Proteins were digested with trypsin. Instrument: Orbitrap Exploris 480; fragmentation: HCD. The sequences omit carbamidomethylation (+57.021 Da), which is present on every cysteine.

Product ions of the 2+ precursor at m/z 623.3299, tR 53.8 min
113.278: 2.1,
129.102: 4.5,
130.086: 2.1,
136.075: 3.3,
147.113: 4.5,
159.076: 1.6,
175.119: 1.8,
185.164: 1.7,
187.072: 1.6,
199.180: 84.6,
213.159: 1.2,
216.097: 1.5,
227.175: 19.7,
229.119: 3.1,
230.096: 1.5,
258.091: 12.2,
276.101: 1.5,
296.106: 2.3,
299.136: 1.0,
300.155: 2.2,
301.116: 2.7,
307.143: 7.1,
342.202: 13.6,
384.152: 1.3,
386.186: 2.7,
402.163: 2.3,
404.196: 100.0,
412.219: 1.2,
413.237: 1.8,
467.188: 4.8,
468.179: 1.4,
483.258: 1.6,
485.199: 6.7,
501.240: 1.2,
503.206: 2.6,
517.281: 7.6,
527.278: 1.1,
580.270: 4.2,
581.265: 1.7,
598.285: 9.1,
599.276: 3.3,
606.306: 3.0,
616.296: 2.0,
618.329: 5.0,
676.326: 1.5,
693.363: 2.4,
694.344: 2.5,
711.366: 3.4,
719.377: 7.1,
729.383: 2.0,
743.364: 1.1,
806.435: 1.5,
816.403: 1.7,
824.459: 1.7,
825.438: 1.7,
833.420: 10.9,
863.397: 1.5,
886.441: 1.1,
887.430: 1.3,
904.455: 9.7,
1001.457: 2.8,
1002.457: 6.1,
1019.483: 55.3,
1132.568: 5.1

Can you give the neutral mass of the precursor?
1244.645 Da, the result of (m/z minus 1.00728) times 2.

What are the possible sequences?
LIDANTTIPCK (0.99)

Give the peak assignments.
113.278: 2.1 ?,
129.102: 4.5 y1-18,
130.086: 2.1 y1-17,
136.075: 3.3 ?,
147.113: 4.5 y1,
159.076: 1.6 int. DA-28,
175.119: 1.8 ?,
185.164: 1.7 ?,
187.072: 1.6 int. DA,
199.180: 84.6 a2,
213.159: 1.2 ?,
216.097: 1.5 int. NT,
227.175: 19.7 b2,
229.119: 3.1 int. ID,
230.096: 1.5 int. PC-28,
258.091: 12.2 int. PC,
276.101: 1.5 ?,
296.106: 2.3 ?,
299.136: 1.0 ?,
300.155: 2.2 int. IDA,
301.116: 2.7 int. DAN,
307.143: 7.1 y2,
342.202: 13.6 b3,
384.152: 1.3 ?,
386.186: 2.7 y3-18,
402.163: 2.3 int. DANT,
404.196: 100.0 y3,
412.219: 1.2 ?,
413.237: 1.8 b4,
467.188: 4.8 ?,
468.179: 1.4 ?,
483.258: 1.6 ?,
485.199: 6.7 ?,
501.240: 1.2 y9-18(2+),
503.206: 2.6 ?,
517.281: 7.6 y4,
527.278: 1.1 b5,
580.270: 4.2 ?,
581.265: 1.7 ?,
598.285: 9.1 ?,
599.276: 3.3 ?,
606.306: 3.0 ?,
616.296: 2.0 ?,
618.329: 5.0 y5,
676.326: 1.5 ?,
693.363: 2.4 ?,
694.344: 2.5 ?,
711.366: 3.4 b7-18,
719.377: 7.1 y6,
729.383: 2.0 b7,
743.364: 1.1 ?,
806.435: 1.5 ?,
816.403: 1.7 ?,
824.459: 1.7 b8-18,
825.438: 1.7 b8-17,
833.420: 10.9 y7,
863.397: 1.5 ?,
886.441: 1.1 y8-18,
887.430: 1.3 y8-17,
904.455: 9.7 y8,
1001.457: 2.8 ?,
1002.457: 6.1 y9-17,
1019.483: 55.3 y9,
1132.568: 5.1 y10